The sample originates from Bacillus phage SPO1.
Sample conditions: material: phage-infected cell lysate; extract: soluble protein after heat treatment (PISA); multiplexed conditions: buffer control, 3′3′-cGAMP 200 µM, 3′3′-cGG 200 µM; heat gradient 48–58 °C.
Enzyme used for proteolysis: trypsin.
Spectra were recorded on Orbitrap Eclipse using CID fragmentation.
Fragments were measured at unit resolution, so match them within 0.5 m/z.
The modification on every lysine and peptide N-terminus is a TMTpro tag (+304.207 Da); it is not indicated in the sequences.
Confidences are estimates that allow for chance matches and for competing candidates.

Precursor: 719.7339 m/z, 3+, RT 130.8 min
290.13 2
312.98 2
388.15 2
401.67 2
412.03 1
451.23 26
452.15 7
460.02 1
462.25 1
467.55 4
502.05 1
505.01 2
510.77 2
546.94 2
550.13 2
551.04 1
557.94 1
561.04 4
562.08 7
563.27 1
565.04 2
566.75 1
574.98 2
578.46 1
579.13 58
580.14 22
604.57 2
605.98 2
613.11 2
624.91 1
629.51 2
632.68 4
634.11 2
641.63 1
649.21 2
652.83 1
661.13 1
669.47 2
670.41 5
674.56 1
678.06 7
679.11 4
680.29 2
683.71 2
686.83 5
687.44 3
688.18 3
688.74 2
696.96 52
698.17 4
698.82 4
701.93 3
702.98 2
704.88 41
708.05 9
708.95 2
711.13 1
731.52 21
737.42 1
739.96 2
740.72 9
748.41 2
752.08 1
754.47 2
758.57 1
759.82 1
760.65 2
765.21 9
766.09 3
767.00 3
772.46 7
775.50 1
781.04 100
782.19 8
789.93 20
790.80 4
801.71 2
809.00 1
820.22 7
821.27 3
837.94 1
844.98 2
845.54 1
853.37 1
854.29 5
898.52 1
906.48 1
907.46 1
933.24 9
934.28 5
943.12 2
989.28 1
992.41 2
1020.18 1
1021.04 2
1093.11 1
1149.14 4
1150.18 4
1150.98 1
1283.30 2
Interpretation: SLESVLSENESVQK
Conf.: very high
Other candidates: -
Modified residues: only the fixed ones
Formula: C80[13C]14H159N19[15N]4O33
Error: -1.1 ppm
Bond coverage: 8 of 13
From protein: Gp3.3 (3.3, B6V2N6)
Protein's organism: Bacillus phage
Annotation: 451.23 is y1 | 579.13 is y2 | 678.06 is y3 | 765.21 is y4 | 634.11 is b3 | 820.22 is b5 | 933.24 is b6 | 510.77 is b7(2+) | 696.96 is b10(2+) | 740.72 is b11(2+) | 789.93 is b12(2+) | 562.08 is y2-NH3 | 781.04 is b12-H2O(2+) | 452.15 is y1 isotope | 563.27 is y2-NH3 isotope | 580.14 is y2 isotope | 679.11 is y3 isotope | 766.09 is y4 isotope | 821.27 is b5 isotope | 934.28 is b6 isotope